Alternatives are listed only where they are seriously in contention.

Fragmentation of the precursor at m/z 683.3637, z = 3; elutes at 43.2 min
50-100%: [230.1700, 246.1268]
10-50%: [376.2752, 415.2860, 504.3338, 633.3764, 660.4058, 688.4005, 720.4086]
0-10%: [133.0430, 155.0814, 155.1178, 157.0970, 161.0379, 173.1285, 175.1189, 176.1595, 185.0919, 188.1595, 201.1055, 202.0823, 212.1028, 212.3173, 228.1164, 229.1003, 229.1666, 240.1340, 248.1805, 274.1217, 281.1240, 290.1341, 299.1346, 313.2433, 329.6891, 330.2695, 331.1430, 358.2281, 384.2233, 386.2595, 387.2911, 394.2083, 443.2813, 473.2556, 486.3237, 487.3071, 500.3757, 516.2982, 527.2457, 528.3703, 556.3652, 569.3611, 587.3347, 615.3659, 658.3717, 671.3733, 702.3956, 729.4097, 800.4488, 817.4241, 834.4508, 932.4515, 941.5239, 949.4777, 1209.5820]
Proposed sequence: C[+57.0215]IGK[+229.1629]PGGSLDNSEQK[+229.1629]
Estimated confidence: 99%
Modified residues: carbamidomethylation on C1, a TMT 6/10/11-plex tag on K4 and a TMT 6/10/11-plex tag on K15
Formula: C80[13C]8H148N22[15N]2O29S
Mass error: -4.0 ppm
Source protein: Mitochondrial import inner membrane translocase subunit Tim13 (Timm13, P62075)
Position in protein: 50-64
Ion assignments: a1 (133.0430), int(GGS) (202.0823), int(PGG) (212.1028), intact tag (230.1700), a2 (246.1268), b2 (274.1217), int(PGGS) (299.1346), b3 (331.1430), y1 (376.2752), b5-H2O++ (384.2233), y2-H2O (486.3237), y2-NH3 (487.3071), y2 (504.3338), int(PGGSLD) (527.2457), int(IGK[+229.1629]) (528.3703), int(GK[+229.1629]PG) (569.3611), y3-H2O (615.3659), y3 (633.3764), a4 (660.4058), b4-NH3 (671.3733), b4 (688.4005), y4-H2O (702.3956), y4 (720.4086), y5-NH3 (817.4241), y5 (834.4508), y6-NH3 (932.4515), y6 (949.4777)

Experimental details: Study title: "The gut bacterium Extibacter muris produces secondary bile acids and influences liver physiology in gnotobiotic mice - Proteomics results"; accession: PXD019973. Species: Mus musculus. Conditions of this sample: material: liver. Protease used: trypsin. Instrument = Q Exactive HF.